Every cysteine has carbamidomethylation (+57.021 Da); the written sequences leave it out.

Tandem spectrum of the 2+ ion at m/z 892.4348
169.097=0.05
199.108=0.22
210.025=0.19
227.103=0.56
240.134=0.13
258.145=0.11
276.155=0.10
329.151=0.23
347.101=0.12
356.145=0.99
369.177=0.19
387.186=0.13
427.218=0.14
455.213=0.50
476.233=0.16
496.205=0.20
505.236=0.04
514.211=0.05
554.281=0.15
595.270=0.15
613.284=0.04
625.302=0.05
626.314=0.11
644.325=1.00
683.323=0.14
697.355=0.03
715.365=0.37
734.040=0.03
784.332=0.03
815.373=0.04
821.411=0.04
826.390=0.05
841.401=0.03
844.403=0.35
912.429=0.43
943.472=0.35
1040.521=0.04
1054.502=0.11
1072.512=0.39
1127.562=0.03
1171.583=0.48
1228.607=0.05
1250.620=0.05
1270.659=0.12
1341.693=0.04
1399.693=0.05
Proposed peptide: SAPEEVVEVEAPAAEEK (0.99)
Modifications: none; Precursor error: +1.5 ppm; Intensity explained: 83%; Bond coverage: 10 of 16; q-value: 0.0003; From protein: Type-2 ice-structuring protein (ISP2, B5X7T8); Position in protein: 35-51
Peak annotations: internal AP (169.097), internal PE-CO (199.108), internal PE (227.103), internal APA (240.134), y2-H2O (258.145), y2 (276.155), internal PEE (356.145), internal EAPA (369.177), y3-H2O (387.186), internal PEEV (455.213), y4 (476.233), b5-H2O (496.205), b5 (514.211), internal PEEVV (554.281), b6-H2O (595.270), b6 (613.284), y6-H2O (626.314), y6 (644.325), internal PEEVVE (683.323), y7-H2O (697.355), y7 (715.365), y8-H2O (826.390), b8 (841.401), y8 (844.403), y9 (943.472), y10-H2O (1054.502), y10 (1072.512), y11 (1171.583), y12 (1270.659), y13 (1399.693)

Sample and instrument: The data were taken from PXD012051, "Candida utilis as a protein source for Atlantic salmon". The sample was taken from Salmo salar. Sample conditions: material: blood plasma. Digestion: trypsin. The peptides were measured on Q Exactive.